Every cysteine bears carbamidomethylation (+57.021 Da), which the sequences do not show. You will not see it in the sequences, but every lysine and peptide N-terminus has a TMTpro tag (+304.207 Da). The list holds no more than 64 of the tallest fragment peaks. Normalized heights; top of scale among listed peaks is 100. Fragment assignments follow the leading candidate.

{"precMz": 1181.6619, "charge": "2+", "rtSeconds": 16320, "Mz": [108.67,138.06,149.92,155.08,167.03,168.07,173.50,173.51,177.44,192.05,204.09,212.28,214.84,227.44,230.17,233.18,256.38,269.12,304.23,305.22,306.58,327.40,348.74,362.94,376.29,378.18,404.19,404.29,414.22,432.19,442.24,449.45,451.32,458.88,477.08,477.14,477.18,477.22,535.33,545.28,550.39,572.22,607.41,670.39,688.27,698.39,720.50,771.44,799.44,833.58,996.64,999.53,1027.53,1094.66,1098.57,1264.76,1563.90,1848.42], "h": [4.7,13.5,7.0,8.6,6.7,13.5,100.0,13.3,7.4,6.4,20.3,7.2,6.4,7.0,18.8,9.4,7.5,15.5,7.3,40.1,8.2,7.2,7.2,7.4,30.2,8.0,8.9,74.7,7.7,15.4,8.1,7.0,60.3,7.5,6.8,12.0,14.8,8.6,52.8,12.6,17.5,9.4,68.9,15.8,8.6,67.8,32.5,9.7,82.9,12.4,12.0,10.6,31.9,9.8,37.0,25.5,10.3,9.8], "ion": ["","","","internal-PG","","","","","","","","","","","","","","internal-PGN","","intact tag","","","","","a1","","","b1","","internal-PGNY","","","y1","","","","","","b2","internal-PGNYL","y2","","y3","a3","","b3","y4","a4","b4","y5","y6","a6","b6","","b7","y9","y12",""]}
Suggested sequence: VMYTPMAPGNYLIGVK
Estimated confidence: secure
Alternatives: none
Molecular formula: C97[13C]14H178N20[15N]4O27S2
Theoretical neutral mass: 2361.3086 Da
Precursor error: +0.3 ppm
Bond coverage: 12 of 15
Measured neutral mass: 2361.309 Da

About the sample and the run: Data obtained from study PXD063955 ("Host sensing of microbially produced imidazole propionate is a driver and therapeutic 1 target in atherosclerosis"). Organism: Mus musculus. Enzyme: trypsin. Instrument = Orbitrap Fusion; fragmentation = HCD.